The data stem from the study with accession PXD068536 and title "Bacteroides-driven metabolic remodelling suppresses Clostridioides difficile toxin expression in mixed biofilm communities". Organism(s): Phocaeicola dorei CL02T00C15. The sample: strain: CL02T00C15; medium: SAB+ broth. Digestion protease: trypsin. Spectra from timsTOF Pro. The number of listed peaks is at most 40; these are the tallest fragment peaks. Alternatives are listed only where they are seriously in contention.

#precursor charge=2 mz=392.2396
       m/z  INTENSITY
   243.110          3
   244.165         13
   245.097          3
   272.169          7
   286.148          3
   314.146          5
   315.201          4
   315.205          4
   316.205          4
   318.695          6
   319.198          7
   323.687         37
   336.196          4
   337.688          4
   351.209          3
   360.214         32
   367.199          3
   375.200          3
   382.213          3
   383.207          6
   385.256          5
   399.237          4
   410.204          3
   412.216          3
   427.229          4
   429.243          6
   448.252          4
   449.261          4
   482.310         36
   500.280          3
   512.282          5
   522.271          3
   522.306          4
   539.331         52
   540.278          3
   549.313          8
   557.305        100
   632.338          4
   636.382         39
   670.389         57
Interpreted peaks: 557.305 y6+; 670.389 y7+; 244.165 y2+; 429.243 y4+; 314.146 internal GANA; 315.201 y3+; 522.306 b6-H2O+; 412.216 y4-NH3+; 540.278 y6-NH3+; 243.110 internal GAN; 500.280 y5+
Putative IDs:
  LLGANAPK: 99%
Mods: none
Formula: C35H62N10O10
Monoisotopic mass: 782.4650 Da
Mass error: -0.5 ppm
Matched intensity: 40%
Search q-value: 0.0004
From protein: SusD/RagB family nutrient-binding outer membrane lipoprotein (E1J06_18920, A0A4R4HEP0)
Position in protein: 433-440
Protein's organism: Phocaeicola dorei
Neutral mass: 782.465 Da
Residues whose order the peaks leave open: P7-K8